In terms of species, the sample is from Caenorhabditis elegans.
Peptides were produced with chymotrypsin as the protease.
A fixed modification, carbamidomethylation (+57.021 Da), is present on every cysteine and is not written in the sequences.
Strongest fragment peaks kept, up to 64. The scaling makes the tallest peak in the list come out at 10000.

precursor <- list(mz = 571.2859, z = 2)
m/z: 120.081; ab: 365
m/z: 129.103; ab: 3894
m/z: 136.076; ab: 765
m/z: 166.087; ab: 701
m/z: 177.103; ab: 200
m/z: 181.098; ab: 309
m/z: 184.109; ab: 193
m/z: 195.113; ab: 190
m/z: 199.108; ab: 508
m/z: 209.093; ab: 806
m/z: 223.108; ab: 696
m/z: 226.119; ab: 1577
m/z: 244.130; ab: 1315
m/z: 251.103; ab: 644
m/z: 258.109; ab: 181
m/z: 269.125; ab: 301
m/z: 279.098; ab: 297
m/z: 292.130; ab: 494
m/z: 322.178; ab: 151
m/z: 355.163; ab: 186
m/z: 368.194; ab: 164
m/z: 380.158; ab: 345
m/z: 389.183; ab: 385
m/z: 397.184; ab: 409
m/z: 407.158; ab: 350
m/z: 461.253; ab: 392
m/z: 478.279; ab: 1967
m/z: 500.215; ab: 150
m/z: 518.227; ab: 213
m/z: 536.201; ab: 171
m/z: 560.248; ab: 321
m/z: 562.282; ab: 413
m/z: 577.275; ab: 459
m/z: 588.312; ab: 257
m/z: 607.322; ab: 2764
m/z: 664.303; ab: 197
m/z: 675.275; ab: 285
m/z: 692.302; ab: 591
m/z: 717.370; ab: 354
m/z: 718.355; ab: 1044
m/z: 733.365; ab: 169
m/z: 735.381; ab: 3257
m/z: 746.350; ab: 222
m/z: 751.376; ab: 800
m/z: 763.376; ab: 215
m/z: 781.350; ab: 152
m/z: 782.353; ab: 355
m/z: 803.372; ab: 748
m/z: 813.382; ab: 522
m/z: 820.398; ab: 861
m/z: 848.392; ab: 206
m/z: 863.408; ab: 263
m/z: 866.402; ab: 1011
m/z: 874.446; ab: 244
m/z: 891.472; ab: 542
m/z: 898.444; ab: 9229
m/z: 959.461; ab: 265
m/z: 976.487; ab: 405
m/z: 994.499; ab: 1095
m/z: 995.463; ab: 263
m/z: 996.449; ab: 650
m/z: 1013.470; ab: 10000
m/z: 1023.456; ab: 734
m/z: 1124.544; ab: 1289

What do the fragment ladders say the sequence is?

For precursor m/z 571.2859 and charge 2+: neutral mass 1140.557 Da.

From a start of water plus a proton (19.018), the y ions read from the C-terminal end:
y1 166.087: +147.069 = F
y2 223.108: +57.021 = G
y3 322.178: +99.070 = V
y4 478.279: +156.101 = R
y5 607.322: +129.043 = E
y6 735.381: +128.059 = Q
y7 898.444: +163.063 = Y
y8 1013.470: +115.026 = D
From: last y ion; to: whole peptide (MH+); difference: 128.09 = K

From the N-terminus, the b series, with one proton (1.007) as its origin:
b2 244.130: +243.123 = possibly D + K, or R + S
b ion 820.398: +576.268 = a stretch of undetermined residues
b ion 976.487: +156.089 = possibly R, or G + V
From the last b ion to the whole peptide (MH+ - H2O): 147.07 = F

The matched sequence, KDYQERVGF, has a theoretical mass of 1140.556 Da.

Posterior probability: 99%
Fragment annotation:
- immonium F, 120.081
- immonium Y, 136.076
- y1, 166.087
- y2, 223.108
- b2-H2O, 226.119
- b2, 244.130
- internal DY-CO, 251.103
- internal QE, 258.109
- internal DY, 279.098
- internal YQ, 292.130
- y3, 322.178
- y6++, 368.194
- b3-H2O, 389.183
- internal DYQ, 407.158
- y4-NH3, 461.253
- y4, 478.279
- b4-NH3, 518.227
- internal DYQE, 536.201
- prec-H2O++, 562.282
- internal YQER, 577.275
- y5, 607.322
- y6-H2O, 717.370
- y6-NH3, 718.355
- y6, 735.381
- b6-NH3, 803.372
- b6, 820.398
- y7, 898.444
- b8-NH3, 959.461
- b8, 976.487
- y8-H2O, 995.463
- y8-NH3, 996.449
- y8, 1013.470